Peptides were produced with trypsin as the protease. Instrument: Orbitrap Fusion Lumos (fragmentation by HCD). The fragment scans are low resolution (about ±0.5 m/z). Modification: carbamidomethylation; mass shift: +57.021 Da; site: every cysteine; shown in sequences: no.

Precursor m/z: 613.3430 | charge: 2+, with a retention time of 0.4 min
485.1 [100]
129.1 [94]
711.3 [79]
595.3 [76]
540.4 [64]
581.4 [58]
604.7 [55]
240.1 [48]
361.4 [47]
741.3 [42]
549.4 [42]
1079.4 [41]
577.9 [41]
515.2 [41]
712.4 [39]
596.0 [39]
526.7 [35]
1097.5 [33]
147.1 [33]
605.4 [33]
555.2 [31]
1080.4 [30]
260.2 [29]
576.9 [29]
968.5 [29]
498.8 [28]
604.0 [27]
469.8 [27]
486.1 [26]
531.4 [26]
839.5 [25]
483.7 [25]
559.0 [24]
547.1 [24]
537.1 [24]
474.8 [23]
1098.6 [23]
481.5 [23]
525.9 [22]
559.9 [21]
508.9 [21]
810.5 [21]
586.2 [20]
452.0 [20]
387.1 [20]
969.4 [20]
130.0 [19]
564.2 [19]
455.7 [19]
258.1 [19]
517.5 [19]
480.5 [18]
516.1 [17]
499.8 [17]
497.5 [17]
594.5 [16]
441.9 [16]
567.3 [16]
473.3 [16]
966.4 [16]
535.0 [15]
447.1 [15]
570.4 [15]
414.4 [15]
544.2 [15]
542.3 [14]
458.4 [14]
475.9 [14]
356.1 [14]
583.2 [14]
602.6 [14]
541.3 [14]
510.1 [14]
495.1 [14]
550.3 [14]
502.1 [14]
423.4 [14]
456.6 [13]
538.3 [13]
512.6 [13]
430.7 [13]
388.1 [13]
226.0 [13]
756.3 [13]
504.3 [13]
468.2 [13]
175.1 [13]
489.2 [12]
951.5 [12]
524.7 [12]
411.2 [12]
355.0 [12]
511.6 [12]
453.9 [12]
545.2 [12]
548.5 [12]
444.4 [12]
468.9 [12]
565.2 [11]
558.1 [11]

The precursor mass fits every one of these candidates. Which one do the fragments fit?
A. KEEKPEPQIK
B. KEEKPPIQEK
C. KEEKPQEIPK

Which one? A, KEEKPEPQIK.

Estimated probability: 99%
Peak identities: 129.1 -> y1-H2O+; 147.1 -> y1+; 240.1 -> b2-H2O+; 258.1 -> b2+; 260.2 -> y2+; 356.1 -> y6++; 387.1 -> b3+; 485.1 -> y4+ or y8++; 515.2 -> b4+; 516.1 -> b4+ iso1; 540.4 -> b9++ or y9-H2O++; 549.4 -> y9++; 595.3 -> b5-NH3+; 711.3 -> y6+; 712.4 -> y6+ iso1; 741.3 -> b6+; 839.5 -> y7+; 966.4 -> b8+; 968.5 -> y8+; 969.4 -> y8+ iso1; 1079.4 -> b9+; 1080.4 -> b9+ iso1; 1097.5 -> y9+; 1098.6 -> y9+ iso1